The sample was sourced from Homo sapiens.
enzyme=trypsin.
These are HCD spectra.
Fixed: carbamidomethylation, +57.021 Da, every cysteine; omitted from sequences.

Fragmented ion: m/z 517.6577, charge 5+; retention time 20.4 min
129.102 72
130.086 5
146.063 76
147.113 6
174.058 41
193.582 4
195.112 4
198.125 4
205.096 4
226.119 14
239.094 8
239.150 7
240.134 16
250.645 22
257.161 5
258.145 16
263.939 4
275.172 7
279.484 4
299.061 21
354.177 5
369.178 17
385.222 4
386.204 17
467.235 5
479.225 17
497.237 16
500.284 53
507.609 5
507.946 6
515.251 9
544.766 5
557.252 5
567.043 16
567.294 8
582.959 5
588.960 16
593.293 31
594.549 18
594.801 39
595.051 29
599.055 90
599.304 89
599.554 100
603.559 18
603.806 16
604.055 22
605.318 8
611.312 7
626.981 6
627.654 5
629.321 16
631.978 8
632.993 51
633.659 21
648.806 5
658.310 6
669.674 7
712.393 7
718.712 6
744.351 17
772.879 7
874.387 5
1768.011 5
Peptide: [Acetyl]-MEEKQPQKTKEPSKEDEPQQK
Confidence in the match: 99%
Also possible: nothing close
Molecular formula: C108H178N30O41S; Theoretical neutral mass: 2583.2486 Da; Error: +1.3 ppm; Taxon: Homo sapiens
Fragment annotation:
129.102 72 y(1)-H2O
130.086 5 y(1)-NH3
146.063 76 a(1)
147.113 6 y(1)
174.058 41 b(1)
193.582 4 none
195.112 4 none
198.125 4 none
205.096 4 none
226.119 14 none
239.094 8 none
239.150 7 none
240.134 16 none
250.645 22 y(4)++
257.161 5 y(2)-H2O
258.145 16 y(2)-NH3
263.939 4 none
275.172 7 y(2)
279.484 4 none
299.061 21 none
354.177 5 QPQ internal
369.178 17 none
385.222 4 y(3)-H2O
386.204 17 y(3)-NH3
467.235 5 b(11)+++
479.225 17 none
497.237 16 none
500.284 53 y(4)
507.609 5 none
507.946 6 none
515.251 9 y(13)+++
544.766 5 y(9)++
557.252 5 PSKED internal
567.043 16 none
567.294 8 none
582.959 5 none
588.960 16 none
593.293 31 y(10)++
594.549 18 none
594.801 39 none
595.051 29 none
599.055 90 none
599.304 89 none
599.554 100 none
603.559 18 none
603.806 16 none
604.055 22 none
605.318 8 none
611.312 7 y(5)-H2O
626.981 6 none
627.654 5 none
629.321 16 y(5)
631.978 8 none
632.993 51 y(16)+++
633.659 21 none
648.806 5 y(11)-H2O++
658.310 6 none
669.674 7 none
712.393 7 none
718.712 6 none
744.351 17 y(6)
772.879 7 none
874.387 5 none
1768.011 5 none